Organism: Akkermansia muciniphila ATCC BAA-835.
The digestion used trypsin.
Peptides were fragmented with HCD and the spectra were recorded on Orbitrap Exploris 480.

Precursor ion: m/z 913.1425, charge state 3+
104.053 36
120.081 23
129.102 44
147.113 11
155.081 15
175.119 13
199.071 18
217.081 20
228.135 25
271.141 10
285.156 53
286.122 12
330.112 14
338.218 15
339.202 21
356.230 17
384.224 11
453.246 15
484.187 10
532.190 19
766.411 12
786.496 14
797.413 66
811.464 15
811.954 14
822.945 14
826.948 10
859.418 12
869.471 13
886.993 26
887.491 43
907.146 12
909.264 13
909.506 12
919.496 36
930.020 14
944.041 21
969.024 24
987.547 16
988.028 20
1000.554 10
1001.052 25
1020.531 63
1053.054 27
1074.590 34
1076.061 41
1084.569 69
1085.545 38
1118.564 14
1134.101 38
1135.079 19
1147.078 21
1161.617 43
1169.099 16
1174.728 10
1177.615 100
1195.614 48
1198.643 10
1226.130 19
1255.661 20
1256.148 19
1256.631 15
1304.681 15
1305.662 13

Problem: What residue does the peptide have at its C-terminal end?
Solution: Arginine, R.

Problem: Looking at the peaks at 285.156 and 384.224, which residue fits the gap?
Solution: The two peaks differ by 99.068; this matches valine (V), residue mass 99.068.

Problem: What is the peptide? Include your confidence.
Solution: LNGVSVQCVTDNAFDFLKKEAALVR
Assignment confidence: probable, 90%
Other candidates: n/a

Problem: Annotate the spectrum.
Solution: 120.081 is immonium F, 175.119 is y1, 228.135 is b2, 271.141 is int. NGV, 285.156 is b3, 356.230 is a4, 384.224 is b4, 453.246 is b5-H2O, 786.496 is y7, 811.464 is y14++, 907.146 is parent-H2O+++, 919.496 is y16++, 969.024 is y17++, 1020.531 is y18++, 1076.061 is y19-NH3++, 1084.569 is y19++, 1134.101 is y20++, 1169.099 is y21-NH3++, 1174.728 is y10, 1177.615 is y21++, 1255.661 is y23++